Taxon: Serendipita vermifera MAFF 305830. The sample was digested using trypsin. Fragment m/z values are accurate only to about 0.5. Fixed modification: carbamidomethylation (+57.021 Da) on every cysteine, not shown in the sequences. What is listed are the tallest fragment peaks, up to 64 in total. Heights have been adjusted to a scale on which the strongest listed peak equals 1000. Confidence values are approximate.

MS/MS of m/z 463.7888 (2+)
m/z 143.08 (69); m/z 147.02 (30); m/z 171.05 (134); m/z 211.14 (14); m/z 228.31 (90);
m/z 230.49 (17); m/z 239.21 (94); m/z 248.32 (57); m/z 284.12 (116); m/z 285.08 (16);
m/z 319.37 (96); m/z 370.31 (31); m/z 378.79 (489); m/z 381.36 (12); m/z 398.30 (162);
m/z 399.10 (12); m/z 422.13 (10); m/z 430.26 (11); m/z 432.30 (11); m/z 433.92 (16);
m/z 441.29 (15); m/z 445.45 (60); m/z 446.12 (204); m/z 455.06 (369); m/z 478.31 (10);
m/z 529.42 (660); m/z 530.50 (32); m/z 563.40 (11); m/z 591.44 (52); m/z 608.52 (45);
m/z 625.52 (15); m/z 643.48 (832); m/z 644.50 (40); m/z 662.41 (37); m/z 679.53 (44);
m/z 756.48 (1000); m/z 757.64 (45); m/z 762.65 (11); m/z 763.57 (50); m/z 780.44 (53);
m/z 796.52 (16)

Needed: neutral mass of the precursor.
Subtract 1.00728 from the m/z and multiply the result by 2: 925.563 Da.

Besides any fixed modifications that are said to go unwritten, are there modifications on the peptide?
No, none.

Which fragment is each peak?
y1 147.02, y2 248.32, y3 319.37, y5 529.42, y6 643.48, y7 756.48, y7++ 378.79, b2 171.05, b3 284.12, b4 398.30, b6 608.52, b7 679.53, b8 780.44, b6-NH3 591.44, b7-NH3 662.41, b8-NH3 763.57, a2 143.08, prec-H2O++ 455.06, b4 isotope 399.10, y5 isotope 530.50, y6 isotope 644.50, y7 isotope 757.64

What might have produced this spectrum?
GLLNPIATK [99%]

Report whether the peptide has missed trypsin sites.
None present.

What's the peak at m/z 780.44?
The ion b8 accounts for m/z 780.44: the first 8 residues (GLLNPIAT), charge 1+.

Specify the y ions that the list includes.
y1, y2, y3, y5, y6 and y7.